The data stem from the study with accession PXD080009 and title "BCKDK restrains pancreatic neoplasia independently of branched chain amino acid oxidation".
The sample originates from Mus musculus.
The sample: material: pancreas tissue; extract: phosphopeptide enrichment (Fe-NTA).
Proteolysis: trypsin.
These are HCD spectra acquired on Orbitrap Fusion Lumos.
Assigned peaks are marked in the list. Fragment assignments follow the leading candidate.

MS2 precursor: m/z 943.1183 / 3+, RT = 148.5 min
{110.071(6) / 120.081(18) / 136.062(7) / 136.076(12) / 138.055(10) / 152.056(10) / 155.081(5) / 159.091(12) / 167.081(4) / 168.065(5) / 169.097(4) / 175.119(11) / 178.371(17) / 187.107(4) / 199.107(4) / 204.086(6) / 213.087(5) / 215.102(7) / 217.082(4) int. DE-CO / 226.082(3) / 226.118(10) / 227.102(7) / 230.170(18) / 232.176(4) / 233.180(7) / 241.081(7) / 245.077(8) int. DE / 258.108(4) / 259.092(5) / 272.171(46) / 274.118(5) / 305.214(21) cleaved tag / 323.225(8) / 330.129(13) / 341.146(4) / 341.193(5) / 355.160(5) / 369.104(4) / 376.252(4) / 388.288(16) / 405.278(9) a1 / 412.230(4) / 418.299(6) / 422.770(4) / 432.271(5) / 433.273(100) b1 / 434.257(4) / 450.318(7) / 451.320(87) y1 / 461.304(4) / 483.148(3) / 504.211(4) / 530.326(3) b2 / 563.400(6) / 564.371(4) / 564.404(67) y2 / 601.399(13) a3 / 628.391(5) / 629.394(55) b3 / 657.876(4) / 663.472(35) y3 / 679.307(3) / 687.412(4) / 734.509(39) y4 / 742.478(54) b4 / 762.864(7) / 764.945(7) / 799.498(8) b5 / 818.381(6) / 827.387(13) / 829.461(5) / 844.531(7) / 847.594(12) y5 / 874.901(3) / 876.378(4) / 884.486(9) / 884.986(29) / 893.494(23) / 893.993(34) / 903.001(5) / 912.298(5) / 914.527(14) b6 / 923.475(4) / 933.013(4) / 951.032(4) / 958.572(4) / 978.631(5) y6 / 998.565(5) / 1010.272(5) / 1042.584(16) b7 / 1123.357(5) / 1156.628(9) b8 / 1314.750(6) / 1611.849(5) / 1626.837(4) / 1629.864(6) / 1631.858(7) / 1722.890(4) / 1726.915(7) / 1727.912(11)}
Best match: [TMTpro]-QPVIGDQNS[Phospho]DS[Phospho]DEMLAVLK[TMTpro] 0.99
Formula: C102[13C]14H195N25[15N]4O45P2S
Explained intensity: 47%
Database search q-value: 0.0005
From protein: Transcriptional regulator ATRX (Atrx, Q61687)
Neutral mass: 2826.333 Da